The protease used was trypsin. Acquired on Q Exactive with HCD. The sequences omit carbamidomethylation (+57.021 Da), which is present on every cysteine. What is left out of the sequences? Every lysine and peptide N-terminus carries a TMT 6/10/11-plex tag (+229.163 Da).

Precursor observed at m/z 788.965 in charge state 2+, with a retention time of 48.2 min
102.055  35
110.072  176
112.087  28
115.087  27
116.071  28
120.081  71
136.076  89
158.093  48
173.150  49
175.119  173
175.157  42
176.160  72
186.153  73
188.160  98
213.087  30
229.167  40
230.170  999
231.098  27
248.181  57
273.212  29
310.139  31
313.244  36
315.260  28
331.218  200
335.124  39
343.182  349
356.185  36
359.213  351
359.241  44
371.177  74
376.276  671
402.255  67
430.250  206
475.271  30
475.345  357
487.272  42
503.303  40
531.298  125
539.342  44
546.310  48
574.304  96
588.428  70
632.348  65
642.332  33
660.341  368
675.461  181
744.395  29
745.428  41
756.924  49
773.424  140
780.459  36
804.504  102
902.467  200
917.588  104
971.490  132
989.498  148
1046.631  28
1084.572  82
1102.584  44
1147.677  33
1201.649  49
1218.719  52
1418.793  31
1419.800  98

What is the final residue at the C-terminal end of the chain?
K, that is, lysine.

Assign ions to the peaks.
102.06 [Imm-E]; 213.09 [int(TE-H2O)]; 230.17 [tag ion]; 231.10 [int(TE)]; 331.22 [a1]; 359.21 [b1]; 376.28 [y1]; 402.26 [a2]; 430.25 [b2]; 475.35 [y2]; 503.30 [a3]; 531.30 [b3]; 588.43 [y3]; 632.35 [a4]; 642.33 [b4-H2O]; 660.34 [b4]; 675.46 [y4]; 745.43 [a5]; 773.42 [b5]; 780.46 [prec-NH3^2+]; 804.50 [y5]; 902.47 [b6]; 917.59 [y6]; 971.49 [b7-H2O]; 989.50 [b7]; 1046.63 [y7]; 1084.57 [b8-H2O]; 1102.58 [b8]; 1147.68 [y8]; 1201.65 [b9]; 1218.72 [y9]

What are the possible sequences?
{"EATELQ(deam)SIVK": 0.99}